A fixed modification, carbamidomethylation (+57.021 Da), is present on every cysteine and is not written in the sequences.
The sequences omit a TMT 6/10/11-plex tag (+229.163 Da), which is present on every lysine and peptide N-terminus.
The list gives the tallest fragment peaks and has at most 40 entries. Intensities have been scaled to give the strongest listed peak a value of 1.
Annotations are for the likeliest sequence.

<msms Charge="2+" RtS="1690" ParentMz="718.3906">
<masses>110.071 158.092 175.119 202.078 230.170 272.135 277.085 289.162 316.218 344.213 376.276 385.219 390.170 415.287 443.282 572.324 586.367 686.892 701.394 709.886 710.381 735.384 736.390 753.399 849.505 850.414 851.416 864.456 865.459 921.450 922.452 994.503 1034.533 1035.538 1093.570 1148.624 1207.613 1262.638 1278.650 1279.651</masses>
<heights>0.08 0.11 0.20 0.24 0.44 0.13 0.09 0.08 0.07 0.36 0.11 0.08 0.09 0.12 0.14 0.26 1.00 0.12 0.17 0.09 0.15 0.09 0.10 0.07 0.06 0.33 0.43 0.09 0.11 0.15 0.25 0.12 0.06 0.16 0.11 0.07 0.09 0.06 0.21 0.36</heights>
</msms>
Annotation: [(175.119, "y1+ +R"), (289.162, "y3+ +GG"), (586.367, "y6+ +ALL"), (701.394, "y7+ +N(+0.98)"), (864.456, "y8+ +Y"), (344.213, "b1+ +N"), (443.282, "b2+ +V"), (572.324, "b3+ +E"), (735.384, "b4+ +Y"), (850.414, "b5+ +N(+0.98)"), (921.450, "b6+ +A"), (1034.533, "b7+ +L"), (158.092, "y1-NH3+"), (272.135, "y3-NH3+"), (385.219, "y4-NH3+"), (316.218, "a1+"), (415.287, "a2+"), (230.170, "intact tag")]
Candidates:
#1 NVEYN(+0.98)ALLGGR (prob. 0.99)
Bonds covered: 9 of 10
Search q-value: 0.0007
Protein match: Carboxypeptidase regulatory-like domain-containing protein (EU348_17620, A0A411DRC8)
Protein positions: 443-453
Neutral mass: 1434.767 Da
Residues the ladder does not order: none

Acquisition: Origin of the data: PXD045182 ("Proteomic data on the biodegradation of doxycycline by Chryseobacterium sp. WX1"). Species of origin: Chryseobacterium sp. P567. Sample conditions: strain: WX1; material: cells; time: 24 h; medium: doxycycline degradation medium. Digestion: trypsin. Which instrument and fragmentation? Orbitrap Exploris 480 and HCD.